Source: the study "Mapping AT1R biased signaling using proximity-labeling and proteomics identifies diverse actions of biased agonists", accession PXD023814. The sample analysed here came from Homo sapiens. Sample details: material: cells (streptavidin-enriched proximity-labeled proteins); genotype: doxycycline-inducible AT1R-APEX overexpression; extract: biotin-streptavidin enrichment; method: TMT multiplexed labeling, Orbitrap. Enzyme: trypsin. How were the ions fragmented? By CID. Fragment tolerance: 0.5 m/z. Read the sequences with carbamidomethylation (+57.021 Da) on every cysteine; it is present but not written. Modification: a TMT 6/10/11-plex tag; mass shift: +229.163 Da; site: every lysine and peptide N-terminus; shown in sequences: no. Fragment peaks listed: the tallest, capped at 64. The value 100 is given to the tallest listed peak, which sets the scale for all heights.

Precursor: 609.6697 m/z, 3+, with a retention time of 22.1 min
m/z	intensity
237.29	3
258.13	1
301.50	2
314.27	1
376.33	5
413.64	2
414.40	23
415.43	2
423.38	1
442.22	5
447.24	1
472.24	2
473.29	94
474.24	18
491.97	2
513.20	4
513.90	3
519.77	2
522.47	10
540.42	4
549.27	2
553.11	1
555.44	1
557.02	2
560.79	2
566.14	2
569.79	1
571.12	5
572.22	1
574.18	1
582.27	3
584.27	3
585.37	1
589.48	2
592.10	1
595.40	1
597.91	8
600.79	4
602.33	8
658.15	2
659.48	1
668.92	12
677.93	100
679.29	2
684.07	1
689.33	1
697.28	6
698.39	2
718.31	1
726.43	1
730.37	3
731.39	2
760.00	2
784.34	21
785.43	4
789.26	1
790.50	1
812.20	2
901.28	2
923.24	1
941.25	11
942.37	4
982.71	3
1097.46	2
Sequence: AIPADSPTDQEPK [0.99]
Modified residues: only the fixed ones | Calculated mass: 1825.9827 Da | Precursor mass error: +2.5 ppm | Bonds covered: 9 of 12 | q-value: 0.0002 | Order taken from the database: A1-I2, P3-A4, P7-T8
Fragment matches:
y2++ 237.29
y1 376.33
b2 414.40
b2 isotope 415.43
y2 473.29
y2 isotope 474.24
b8++ 491.97
y7++ 522.47
b9-H2O++ 540.42
b9++ 549.27
b4 582.27
y3-H2O 584.27
y3-H2O isotope 585.37
y3 602.33
b11-H2O++ 668.92
b11++ 677.93
b5 697.28
b5 isotope 698.39
y4 730.37
y4 isotope 731.39
b6 784.34
b6 isotope 785.43
b9 1097.46